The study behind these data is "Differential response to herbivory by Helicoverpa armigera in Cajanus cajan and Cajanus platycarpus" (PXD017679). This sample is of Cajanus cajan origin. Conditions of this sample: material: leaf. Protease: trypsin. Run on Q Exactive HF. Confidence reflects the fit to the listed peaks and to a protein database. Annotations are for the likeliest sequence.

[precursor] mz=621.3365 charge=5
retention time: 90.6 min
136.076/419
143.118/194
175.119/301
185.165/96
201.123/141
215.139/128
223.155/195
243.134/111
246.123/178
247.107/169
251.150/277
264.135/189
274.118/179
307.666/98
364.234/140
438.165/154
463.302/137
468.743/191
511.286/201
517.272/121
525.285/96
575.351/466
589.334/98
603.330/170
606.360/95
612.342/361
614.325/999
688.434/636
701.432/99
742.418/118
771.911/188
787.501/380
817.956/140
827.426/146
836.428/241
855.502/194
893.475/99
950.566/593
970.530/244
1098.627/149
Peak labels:
  175.119 y1+
  517.272 y4+
  614.325 y5+
  307.666 y5++
  742.418 y6+
  855.502 y7+
  970.530 y8+
  1098.627 y9+
  606.360 y10++
  771.911 y13++
  836.428 y14++
  251.150 b2+
  364.234 b3+
  463.302 b4+
  468.743 b8++
  525.285 b9++
  603.330 b11++
  827.426 y14-H2O++
  223.155 a2+
  215.139 internal-LE-CO
  243.134 internal-LE
Top candidate: HLIVKDDDIVGILETDDIKDLKPLNDR
How sure: 0.99
Modifications: none | Formula: C136H228N36O46 | Monoisotopic mass: 3101.6608 Da | Precursor mass error: -4.7 ppm | Bond coverage: 16 of 26 | Protein match: 20 kDa chaperonin, chloroplastic (KK1_042364, A0A151R1R8) | Residues: 140-166 | Species: Cajanus cajan | Precursor neutral mass: 3101.646 Da